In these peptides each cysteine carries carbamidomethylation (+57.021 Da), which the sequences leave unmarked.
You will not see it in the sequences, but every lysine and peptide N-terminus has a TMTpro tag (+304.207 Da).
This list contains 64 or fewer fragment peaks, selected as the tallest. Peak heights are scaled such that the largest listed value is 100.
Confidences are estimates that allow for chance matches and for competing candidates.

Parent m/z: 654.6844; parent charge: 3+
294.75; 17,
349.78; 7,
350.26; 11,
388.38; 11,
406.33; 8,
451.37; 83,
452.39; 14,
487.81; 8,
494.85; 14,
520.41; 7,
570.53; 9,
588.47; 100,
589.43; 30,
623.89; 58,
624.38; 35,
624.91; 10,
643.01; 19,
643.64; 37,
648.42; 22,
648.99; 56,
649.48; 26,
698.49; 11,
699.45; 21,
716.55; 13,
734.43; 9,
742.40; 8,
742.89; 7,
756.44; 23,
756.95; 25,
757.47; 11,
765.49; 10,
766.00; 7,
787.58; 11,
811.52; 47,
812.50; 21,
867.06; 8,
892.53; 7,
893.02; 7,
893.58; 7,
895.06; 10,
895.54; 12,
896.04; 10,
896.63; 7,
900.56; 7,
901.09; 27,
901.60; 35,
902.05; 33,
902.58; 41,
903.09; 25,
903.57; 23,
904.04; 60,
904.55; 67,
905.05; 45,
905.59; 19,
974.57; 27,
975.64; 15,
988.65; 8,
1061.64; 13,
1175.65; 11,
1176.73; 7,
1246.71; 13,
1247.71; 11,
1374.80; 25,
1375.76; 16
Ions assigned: {"y2": 588.47, "y1": 451.37, "b8++": 623.89, "parent-H2O+++": 648.99, "b4": 811.52, "y5": 901.60, "y2 iso1": 589.43, "b5": 974.57, "b9": 1374.80, "b10++": 756.44, "b3": 648.42, "y3-NH3": 699.45, "b4 iso1": 812.50, "y2++": 294.75, "b9 iso1": 1375.76, "b5 iso1": 975.64, "y6++": 494.85, "y1 iso1": 452.39, "b6": 1061.64, "b8": 1246.71, "y3": 716.55, "b7": 1175.65, "b8 iso1": 1247.71, "y3-H2O": 698.49, "y4": 787.58, "y2-H2O": 570.53, "y6": 988.65, "b4++": 406.33, "b5++": 487.81, "b2": 520.41, "b7 iso1": 1176.73}
Assignment: SQQYYSNAQHK
Conf.: 99%
Molecular formula: C74[13C]14H134N20[15N]4O26
Error: +3.1 ppm
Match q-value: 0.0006
Precursor neutral mass: 1961.031 Da

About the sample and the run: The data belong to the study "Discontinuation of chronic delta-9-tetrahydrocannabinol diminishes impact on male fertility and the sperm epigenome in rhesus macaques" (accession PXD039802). The analysed material came from Macaca mulatta. Experimental condition: run type: fraction series; material: seminal fluid; mixed conditions: pre-THC, moderate THC, heavy THC and post-discontinuation samples plus pooled reference. The digest was prepared with trypsin. Instrument used: Orbitrap Fusion. The fragment scans are low resolution (about ±0.5 m/z).